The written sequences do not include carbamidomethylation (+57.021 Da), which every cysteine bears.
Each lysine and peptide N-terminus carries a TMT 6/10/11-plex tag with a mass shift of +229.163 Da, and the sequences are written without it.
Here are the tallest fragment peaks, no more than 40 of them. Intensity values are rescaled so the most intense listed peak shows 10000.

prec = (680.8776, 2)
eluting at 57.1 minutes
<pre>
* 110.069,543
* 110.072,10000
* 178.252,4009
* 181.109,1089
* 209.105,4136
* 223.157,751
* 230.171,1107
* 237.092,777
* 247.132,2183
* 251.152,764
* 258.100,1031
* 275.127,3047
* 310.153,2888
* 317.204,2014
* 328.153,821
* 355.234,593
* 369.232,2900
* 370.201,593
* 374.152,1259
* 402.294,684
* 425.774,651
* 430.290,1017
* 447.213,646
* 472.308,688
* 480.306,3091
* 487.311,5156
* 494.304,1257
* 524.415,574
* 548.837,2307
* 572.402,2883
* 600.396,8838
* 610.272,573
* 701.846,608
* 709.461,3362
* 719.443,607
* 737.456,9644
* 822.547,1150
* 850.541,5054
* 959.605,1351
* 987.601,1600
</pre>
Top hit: SIGIHLHHAM(ox) [moderate, 75%]; SIGIHLHH(ox)AM [very weak, 25%]
The doubt is over which residue is modified.
Protein match: Aldehyde oxidase and xanthine dehydrogenase molybdopterin binding (Dhaf_3146, B8G1B6)
Organism: Desulfitobacterium hafniense
Measured neutral mass: 1359.741 Da
Fragment matches for the leading candidate:
* 110.07 = immonium H
* 181.11 = internal HA-CO
* 209.11 = internal HA
* 223.16 = internal IH-CO
* 230.17 = whole tag
* 237.09 = y2
* 247.13 = internal HH-CO
* 251.15 = internal IH
* 275.13 = internal HH
* 310.15 = y3-CH4SO
* 317.20 = b1
* 369.23 = b5(2+)
* 374.15 = y3
* 402.29 = a2
* 425.77 = b6(2+)
* 430.29 = b2
* 447.21 = y4-CH4SO
* 487.31 = b3
* 494.30 = b7(2+)
* 572.40 = a4
* 600.40 = b4
* 709.46 = a5
* 719.44 = b5-H2O
* 737.46 = b5
* 822.55 = a6
* 850.54 = b6
* 959.61 = a7
* 987.60 = b7

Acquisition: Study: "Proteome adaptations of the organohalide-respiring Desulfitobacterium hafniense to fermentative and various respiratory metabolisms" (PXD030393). The sample material stems from Desulfitobacterium hafniense DCB-2. For digestion, trypsin was used. Instrument = Orbitrap Fusion Lumos; fragmentation = HCD.